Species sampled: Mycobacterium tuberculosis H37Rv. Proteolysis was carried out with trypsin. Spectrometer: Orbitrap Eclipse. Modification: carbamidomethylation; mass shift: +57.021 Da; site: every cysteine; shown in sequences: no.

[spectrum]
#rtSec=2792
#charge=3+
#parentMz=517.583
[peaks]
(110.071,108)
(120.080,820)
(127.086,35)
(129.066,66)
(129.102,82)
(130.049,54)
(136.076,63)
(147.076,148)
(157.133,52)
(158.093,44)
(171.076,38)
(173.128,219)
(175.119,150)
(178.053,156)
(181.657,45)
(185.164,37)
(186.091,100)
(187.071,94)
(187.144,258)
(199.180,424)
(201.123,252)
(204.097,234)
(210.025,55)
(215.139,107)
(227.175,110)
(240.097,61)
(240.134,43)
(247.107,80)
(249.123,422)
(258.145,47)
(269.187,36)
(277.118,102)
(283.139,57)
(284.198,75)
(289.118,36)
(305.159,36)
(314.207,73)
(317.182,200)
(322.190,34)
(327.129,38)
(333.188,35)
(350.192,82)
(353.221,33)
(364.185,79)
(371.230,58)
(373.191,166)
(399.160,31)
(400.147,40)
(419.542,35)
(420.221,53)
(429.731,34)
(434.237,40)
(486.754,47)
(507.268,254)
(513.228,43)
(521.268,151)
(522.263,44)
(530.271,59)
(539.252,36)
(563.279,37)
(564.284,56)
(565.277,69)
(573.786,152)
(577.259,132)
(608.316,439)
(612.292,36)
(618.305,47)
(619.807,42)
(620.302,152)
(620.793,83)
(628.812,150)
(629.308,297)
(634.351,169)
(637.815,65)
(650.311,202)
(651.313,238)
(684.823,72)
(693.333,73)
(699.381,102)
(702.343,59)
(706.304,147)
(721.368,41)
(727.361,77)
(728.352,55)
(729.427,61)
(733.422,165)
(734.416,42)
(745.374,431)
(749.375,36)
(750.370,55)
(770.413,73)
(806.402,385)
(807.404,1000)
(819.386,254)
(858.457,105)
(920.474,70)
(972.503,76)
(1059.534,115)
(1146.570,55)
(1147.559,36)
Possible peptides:
1. FEQSSNLHTGQFR, 0.99
Chemical formula: C67H99N21O22
Calculated monoisotopic mass: 1549.7274 Da
Intensity explained: 38%
Species: Mycobacterium tuberculosis
Observed mass: 1549.727 Da
Order not fixed by the main ion series: G10-Q11
Explained peaks: 110.07 = H immonium, 120.08 = F immonium, 158.09 = y(1)-NH3, 175.12 = y(1), 249.12 = a(2), 277.12 = b(2), 305.16 = y(2)-NH3, 322.19 = y(2), 364.19 = y(6)-H2O++, 373.19 = y(6)++, 429.73 = y(7)++, 486.75 = y(8)++, 507.27 = y(4), 521.27 = y(9)-H2O++, 530.27 = y(9)++, 565.28 = y(10)-NH3++, 573.79 = y(10)++, 608.32 = y(5), 628.81 = y(11)-H2O++, 629.31 = y(11)-NH3++, 637.82 = y(11)++, 693.33 = y(12)-H2O++, 702.34 = y(12)++, 727.36 = y(6)-H2O, 728.35 = y(6)-NH3, 745.37 = y(6), 858.46 = y(7), 972.50 = y(8), 1059.53 = y(9), 1146.57 = y(10)
Probably co-isolated: LIGVSESTAR/2 at m/z 516.79, with 227.18 = b(2), 284.20 = b(3), 434.24 = y(4), 563.28 = y(5), 650.31 = y(6), 749.38 = y(7), 806.40 = y(8)